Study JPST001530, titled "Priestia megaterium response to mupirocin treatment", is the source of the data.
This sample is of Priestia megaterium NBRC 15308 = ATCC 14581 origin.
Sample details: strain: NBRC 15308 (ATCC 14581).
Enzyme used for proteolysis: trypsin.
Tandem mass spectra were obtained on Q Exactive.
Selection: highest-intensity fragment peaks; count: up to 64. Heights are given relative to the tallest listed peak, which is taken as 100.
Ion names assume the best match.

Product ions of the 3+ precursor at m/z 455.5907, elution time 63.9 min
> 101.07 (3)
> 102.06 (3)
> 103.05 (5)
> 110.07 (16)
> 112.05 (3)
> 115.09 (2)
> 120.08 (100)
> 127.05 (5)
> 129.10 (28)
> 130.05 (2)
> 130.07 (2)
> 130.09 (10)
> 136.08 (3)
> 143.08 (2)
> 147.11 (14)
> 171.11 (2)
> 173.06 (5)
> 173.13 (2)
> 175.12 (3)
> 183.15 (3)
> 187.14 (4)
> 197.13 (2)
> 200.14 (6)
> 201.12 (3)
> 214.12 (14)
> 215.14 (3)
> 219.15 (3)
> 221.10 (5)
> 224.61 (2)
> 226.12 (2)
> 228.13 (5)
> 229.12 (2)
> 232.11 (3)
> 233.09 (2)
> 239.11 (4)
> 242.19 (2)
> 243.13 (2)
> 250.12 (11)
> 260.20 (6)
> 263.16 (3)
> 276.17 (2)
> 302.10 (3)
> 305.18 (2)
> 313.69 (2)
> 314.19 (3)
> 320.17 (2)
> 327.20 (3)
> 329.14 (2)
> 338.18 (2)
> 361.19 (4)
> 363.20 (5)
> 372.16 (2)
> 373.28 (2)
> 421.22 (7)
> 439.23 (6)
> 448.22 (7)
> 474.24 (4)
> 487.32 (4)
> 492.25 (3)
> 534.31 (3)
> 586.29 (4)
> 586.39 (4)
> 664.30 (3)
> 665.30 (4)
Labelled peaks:
120.08 → Imm-F
129.10 → y1-18
130.09 → y1-17
147.11 → y1
173.06 → internal GD
187.14 → y3(2+)
200.14 → internal NI-28
214.12 → internal VN
224.61 → b4(2+)
228.13 → internal NI
242.19 → y2-18
260.20 → y2
276.17 → b2
327.20 → internal VNI
361.19 → internal FVN
373.28 → y3
448.22 → b4
487.32 → y4
586.39 → y5
Peptide matches:
* FKGDPSFVNILK (high)
Formula: C65H101N15O17
Monoisotopic mass: 1363.7500 Da
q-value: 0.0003
Protein match: Bacterial capsule synthesis PGA_cap family protein (BG04_5342, A0A0B6AFY5)
Position in protein: 127-138
Species: Priestia megaterium
Order not shown by the fragments: F1-K2, G3-D4, P5-F7
Likely co-fragmented peptide: SLHTLFGDELCK [z=3] - b2 201.12, y2 250.12, b3 338.18, y3 363.20, b4 439.23, y4 492.25, y6 664.30